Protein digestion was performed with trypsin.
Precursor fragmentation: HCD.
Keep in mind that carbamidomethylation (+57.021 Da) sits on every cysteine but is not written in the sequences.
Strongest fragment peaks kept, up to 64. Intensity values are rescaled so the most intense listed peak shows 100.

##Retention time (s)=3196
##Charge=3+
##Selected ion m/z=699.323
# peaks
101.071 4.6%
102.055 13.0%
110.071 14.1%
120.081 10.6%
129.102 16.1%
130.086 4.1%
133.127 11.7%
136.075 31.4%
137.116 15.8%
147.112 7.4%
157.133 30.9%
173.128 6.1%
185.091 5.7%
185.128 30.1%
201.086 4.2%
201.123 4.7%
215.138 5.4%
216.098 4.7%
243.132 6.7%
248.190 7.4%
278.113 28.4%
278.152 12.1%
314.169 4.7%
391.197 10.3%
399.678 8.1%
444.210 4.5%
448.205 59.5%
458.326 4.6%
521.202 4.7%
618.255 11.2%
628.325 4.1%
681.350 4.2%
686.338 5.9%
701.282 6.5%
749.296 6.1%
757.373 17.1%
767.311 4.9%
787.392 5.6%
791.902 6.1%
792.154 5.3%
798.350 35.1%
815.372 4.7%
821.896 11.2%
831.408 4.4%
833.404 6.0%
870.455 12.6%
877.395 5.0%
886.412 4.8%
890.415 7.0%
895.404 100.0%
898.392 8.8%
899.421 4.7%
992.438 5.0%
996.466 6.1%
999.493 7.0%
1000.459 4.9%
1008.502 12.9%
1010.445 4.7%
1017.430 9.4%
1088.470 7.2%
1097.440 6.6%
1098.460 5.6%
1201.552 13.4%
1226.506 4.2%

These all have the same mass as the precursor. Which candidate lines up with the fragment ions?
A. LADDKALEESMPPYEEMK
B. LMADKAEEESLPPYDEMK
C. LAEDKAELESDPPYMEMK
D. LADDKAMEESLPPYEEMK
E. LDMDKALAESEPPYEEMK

The answer is LAEDKAELESDPPYMEMK, option C.

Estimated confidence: 99%
Interpreted peaks: 895.404 [y(7)] | 448.205 [y(7) 2+] | 798.350 [y(6)] | 136.075 [imm Y] | 157.133 [a(2)] | 185.128 [b(2)] | 757.373 [b(7)] | 129.102 [y(1)-H2O] | 1201.552 [b(11)] | 102.055 [imm E] | 870.455 [b(8)] | 278.152 [y(2)] | 618.255 [int(PPYME)] | 399.678 [y(6) 2+] | 147.112 [y(1)] | 999.493 [b(9)] | 243.132 [int(EL)] | 749.296 [int(PPYMEM)] | 215.138 [int(EL-CO)] | 877.395 [y(7)-H2O] | 314.169 [b(3)] | 521.202 [y(4)-NH3] | 444.210 [int(AEDK)] | 201.086 [int(AE)] | 1226.506 [y(10)] | 628.325 [b(6)] | 130.086 [y(1)-NH3]